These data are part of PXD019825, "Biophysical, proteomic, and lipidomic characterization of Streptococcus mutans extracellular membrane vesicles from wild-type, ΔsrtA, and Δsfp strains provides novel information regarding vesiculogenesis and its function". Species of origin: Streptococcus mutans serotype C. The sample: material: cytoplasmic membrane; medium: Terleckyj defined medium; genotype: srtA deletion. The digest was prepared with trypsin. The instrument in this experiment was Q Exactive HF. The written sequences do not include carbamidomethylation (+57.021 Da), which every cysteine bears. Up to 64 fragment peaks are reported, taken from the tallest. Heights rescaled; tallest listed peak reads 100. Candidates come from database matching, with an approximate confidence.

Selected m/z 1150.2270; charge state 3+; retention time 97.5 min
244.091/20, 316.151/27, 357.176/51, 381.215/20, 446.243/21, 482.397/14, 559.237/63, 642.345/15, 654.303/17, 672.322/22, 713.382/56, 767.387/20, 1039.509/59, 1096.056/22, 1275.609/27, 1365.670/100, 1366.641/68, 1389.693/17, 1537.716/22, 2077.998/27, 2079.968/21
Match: SDIQDLLDSGVDIPKTDVTAPEEDKTADVSFK [fairly confident]
PTMs: none
Chemical formula: C148H238N36O58
Intensity explained: 68%
Species: Streptococcus mutans
Precursor neutral mass: 3447.659 Da
Order not shown by the fragments: S1-I3, Q4-D5, L7-D12, P14-V18, T19-A20, P21-K25, T26-V29, S30-K32
Ion assignments: 381.215 is y3; 767.387 is y7; 1365.670 is y12; 1537.716 is y14; 2077.998 is y19; 1039.509 is y19++; 1096.056 is y20++; 316.151 is b3; 559.237 is b5; 672.322 is b6; 654.303 is b6-H2O; 244.091 is internal QD; 357.176 is internal DIQ; 642.345 is internal PKTDVT